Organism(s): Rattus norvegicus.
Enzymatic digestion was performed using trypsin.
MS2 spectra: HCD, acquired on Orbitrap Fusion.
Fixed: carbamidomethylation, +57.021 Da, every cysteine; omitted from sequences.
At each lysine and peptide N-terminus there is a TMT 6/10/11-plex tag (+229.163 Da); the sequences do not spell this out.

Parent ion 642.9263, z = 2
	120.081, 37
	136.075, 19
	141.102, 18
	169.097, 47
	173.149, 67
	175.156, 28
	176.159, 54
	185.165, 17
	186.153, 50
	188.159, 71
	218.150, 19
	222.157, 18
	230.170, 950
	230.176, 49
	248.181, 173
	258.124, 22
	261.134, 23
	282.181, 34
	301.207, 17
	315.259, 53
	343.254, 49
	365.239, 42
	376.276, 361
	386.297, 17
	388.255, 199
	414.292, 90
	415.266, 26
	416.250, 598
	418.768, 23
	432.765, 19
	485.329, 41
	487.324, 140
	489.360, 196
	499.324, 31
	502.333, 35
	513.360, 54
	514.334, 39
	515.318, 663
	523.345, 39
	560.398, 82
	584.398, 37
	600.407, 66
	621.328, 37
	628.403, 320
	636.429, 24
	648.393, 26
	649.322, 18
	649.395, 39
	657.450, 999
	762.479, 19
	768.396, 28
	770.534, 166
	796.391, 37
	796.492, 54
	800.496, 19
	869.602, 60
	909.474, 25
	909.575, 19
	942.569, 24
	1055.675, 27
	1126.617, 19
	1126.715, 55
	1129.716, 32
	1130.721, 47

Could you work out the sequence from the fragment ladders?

A neutral mass of 1283.838 Da follows from the precursor at m/z 642.9263 with charge 2+.

From the C-terminus, the y series, with water plus one proton (19.018) as its origin:
y1 376.276: +357.258 = K(+229.16)
y2 489.360: +113.084 = L/I
y3 560.398: +71.038 = A
y4 657.450: +97.052 = P
y5 770.534: +113.084 = L/I
y6 869.602: +99.068 = V
From: last y ion; to: whole peptide (MH+); difference: 415.24 = W with the terminal +229.16

b ions, from the N-terminus, starting at a proton (1.007):
b1 416.250: +415.243 = W with the terminal +229.16
b2 515.318: +99.068 = V
b3 628.403: +113.085 = L/I
b5 796.492: +168.089 = a gap, perhaps A + P
b6 909.575: +113.083 = L/I
Delta mass, final b ion to full peptide (MH+ minus water): 357.26 = K(+229.16)

This spectrum was matched to WVIPALK, which has a computed mass of 1283.837 Da. Telling L from I takes more than these masses.

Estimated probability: 99%
Assignments: internal PA-CO at 141.102, internal PA at 169.097, whole tag at 230.170, internal IPA at 282.181, y1 at 376.276, a1 at 388.255, b1 at 416.250, a2 at 487.324, y2 at 489.360, b2 at 515.318, y3 at 560.398, a3 at 600.407, b3 at 628.403, y4 at 657.450, y5 at 770.534, b5 at 796.492, y6 at 869.602, b6 at 909.575